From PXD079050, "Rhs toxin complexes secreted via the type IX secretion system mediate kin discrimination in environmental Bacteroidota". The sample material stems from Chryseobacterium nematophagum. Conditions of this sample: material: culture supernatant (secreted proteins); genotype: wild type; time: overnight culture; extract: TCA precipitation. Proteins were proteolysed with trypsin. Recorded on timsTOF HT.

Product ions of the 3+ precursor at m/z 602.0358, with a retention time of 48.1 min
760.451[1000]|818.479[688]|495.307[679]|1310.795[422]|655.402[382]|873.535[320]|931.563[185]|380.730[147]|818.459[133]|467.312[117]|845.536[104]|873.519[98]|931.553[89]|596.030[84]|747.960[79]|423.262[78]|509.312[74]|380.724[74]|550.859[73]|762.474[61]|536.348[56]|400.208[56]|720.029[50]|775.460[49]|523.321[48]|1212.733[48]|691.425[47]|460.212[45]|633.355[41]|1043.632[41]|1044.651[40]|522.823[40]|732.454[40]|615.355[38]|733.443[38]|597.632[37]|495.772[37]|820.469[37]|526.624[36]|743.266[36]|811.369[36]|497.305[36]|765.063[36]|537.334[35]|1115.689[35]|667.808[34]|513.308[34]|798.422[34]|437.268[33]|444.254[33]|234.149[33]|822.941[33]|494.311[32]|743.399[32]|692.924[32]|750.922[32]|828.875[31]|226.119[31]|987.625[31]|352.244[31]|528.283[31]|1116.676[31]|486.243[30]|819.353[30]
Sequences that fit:
1. RGAPIPPAILGPQLLYK | very high
Mods: none
Elemental formula: C86H142N22O20
Theoretical neutral mass: 1803.0771 Da
Share of listed intensity explained: 66%
Backbone bonds with an ion: 10 of 16
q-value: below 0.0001
Measured neutral mass: 1803.086 Da
Order taken from the database: R1-I5, P12-Q13, Y16-K17
Labelled peaks:
y3	423.262
y4	536.348
y7	818.479
y8	931.563
y9	1044.651
y9++	522.823
y10	1115.689
y11	1212.733
y12++	655.402
b5	495.307
b8	760.451
b8++	380.724
b9	873.535
b9++	437.268
b11	1043.632
b14++	691.425
b15++	747.960
a5	467.312
a8	732.454
a9	845.536
parent-H2O+++	596.030
PQ internal	226.119
PQLLY internal	615.355
y9++ isotope	523.321